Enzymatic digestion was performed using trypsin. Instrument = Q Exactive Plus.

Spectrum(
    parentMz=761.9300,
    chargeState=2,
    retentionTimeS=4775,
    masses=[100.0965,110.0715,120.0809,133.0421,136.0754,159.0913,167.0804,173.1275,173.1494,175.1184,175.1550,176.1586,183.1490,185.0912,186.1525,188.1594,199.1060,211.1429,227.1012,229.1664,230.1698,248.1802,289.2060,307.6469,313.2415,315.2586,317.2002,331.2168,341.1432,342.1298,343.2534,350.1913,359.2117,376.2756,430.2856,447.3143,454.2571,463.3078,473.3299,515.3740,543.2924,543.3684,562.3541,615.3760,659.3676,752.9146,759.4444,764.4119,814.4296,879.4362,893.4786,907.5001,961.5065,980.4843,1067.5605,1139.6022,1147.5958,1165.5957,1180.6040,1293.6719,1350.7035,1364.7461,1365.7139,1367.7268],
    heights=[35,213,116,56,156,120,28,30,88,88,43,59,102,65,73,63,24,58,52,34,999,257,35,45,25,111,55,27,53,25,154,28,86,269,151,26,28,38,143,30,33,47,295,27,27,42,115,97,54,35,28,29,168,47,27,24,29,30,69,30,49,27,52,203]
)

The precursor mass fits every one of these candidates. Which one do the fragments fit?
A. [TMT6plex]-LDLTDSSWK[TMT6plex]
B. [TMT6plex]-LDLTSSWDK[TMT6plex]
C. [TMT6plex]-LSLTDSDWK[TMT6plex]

Select C ([TMT6plex]-LSLTDSDWK[TMT6plex]).

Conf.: near certain, 99%
Peaks accounted for: 376.2756: y1, 562.3541: y2, 764.4119: y4, 879.4362: y5, 980.4843: y6, 1180.6040: y8, 343.2534: b1, 430.2856: b2, 543.3684: b3, 759.4444: b5, 961.5065: b7, 659.3676: y3-H2O, 315.2586: a1, 515.3740: a3, 159.0913: W immonium, 230.1698: intact tag